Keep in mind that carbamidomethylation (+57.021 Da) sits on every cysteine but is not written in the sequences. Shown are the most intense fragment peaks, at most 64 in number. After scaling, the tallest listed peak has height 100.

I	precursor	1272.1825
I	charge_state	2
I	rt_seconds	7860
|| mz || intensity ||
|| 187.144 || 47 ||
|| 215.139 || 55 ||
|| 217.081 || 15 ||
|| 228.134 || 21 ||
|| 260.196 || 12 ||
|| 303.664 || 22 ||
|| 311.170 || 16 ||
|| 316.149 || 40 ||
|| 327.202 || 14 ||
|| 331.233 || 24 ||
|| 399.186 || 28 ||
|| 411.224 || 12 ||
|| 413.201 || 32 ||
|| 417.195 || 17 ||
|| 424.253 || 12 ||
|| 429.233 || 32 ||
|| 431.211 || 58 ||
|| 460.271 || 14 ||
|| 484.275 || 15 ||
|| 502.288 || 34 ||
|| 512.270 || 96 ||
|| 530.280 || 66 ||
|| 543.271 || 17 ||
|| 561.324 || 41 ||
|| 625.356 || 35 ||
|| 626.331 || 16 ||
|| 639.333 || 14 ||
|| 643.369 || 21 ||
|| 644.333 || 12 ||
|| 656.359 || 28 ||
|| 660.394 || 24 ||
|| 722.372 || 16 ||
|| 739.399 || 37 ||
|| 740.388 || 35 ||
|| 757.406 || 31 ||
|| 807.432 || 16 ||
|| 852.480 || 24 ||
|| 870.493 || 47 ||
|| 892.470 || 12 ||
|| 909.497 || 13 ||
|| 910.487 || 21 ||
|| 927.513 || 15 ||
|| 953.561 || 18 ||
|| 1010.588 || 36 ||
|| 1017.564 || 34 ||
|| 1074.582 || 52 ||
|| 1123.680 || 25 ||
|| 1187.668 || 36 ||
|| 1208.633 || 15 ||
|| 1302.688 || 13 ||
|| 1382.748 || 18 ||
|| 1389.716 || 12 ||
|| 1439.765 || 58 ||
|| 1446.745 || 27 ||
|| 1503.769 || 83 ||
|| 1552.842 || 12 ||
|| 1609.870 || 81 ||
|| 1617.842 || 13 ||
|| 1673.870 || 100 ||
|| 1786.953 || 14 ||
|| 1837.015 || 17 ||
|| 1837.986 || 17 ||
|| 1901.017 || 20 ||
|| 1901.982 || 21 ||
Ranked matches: {"TITDVINIGIGGSDLGPLM[+15.9949]VTEALK": "99%"}
Modified residues: oxidation on M19
Elemental formula: C111H191N27O38S
Theoretical neutral mass: 2542.3564 Da
Mass error: -2.3 ppm
Explained intensity: 81%
Bond coverage: 20 of 24
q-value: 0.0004
Protein: Glucose-6-phosphate isomerase (GPI, P06744)
Protein positions: 148-172
Species: Homo sapiens
Measured neutral mass: 2542.350 Da
Assignments:
187.144 → a_2
215.139 → b_2
217.081 → TD internal
228.134 → IN internal
260.196 → y_2
316.149 → TDV internal
327.202 → VIN internal
331.233 → y_3
413.201 → b_4-H2O
429.233 → ITDV internal
431.211 → b_4
460.271 → y_4
502.288 → a_5
512.270 → b_5-H2O
530.280 → b_5
561.324 → y_5
625.356 → b_6-H2O
643.369 → b_6
660.394 → y_6
739.399 → b_7-H2O
740.388 → b_7-NH3
757.406 → b_7
807.432 → y_7
852.480 → b_8-H2O
870.493 → b_8
909.497 → b_9-H2O
910.487 → b_9-NH3
927.513 → b_9
953.561 → y_9-CH4SO
1010.588 → y_10-CH4SO
1017.564 → y_9
1074.582 → y_10
1187.668 → y_11
1302.688 → y_12
1382.748 → y_14-CH4SO
1389.716 → y_13
1439.765 → y_15-CH4SO
1446.745 → y_14
1503.769 → y_15
1609.870 → y_17-CH4SO
1673.870 → y_17
1786.953 → y_18
1901.017 → y_19

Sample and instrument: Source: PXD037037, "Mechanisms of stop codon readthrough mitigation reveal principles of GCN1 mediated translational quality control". Organisms in this study: Caenorhabditis elegans and Homo sapiens. Proteolysis: trypsin. Instrument used: Q Exactive HF. Fragmentation used: HCD.